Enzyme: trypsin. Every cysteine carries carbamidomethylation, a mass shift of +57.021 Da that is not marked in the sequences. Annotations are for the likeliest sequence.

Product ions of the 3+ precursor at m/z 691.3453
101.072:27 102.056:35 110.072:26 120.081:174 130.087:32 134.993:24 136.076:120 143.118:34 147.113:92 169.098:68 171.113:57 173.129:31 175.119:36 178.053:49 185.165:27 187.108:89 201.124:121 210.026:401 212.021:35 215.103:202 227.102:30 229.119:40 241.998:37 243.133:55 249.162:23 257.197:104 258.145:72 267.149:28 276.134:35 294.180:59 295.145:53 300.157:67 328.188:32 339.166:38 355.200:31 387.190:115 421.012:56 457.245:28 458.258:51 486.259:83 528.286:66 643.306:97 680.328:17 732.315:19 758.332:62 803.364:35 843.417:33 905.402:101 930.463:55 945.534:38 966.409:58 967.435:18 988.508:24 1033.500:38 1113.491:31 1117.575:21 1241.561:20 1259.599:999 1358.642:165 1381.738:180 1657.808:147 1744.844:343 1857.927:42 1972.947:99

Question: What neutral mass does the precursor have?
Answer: 2071.014 Da. Working: subtract the proton mass 1.00728 from the m/z, then multiply by 3.

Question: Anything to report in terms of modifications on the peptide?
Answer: Reportable modification: yes; deamidation on N13.

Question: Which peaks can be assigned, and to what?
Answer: y1 +K = 147.113, y2 +F = 294.180, y3 +Y = 457.245, y4 +A = 528.286, y5 +D = 643.306, y6 +N[+0.9840] = 758.332, y7 +F = 905.402, y8 +K = 1033.500, y10 +PE = 1259.599, y11 +V = 1358.642, y14 +GLE = 1657.808, y15 +S = 1744.844, y16 +I = 1857.927, y17 +D = 1972.947, b2 +VD = 215.103, b3 +I = 328.188, y1-NH3 = 130.087, a2 = 187.108, internal GL-CO = 143.118, internal GL = 171.113, internal IS-CO = 173.129, internal IS = 201.124, internal PE = 227.102, internal DI = 229.119, internal LE = 243.133, internal EK = 258.145, internal GLE = 300.157, internal PEK = 355.200, internal SGLE = 387.190, imm. E = 102.056, imm. F = 120.081, imm. Y = 136.076

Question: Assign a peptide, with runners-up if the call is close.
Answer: VDISGLEVPEKFN[+0.9840]DAYFK [0.99]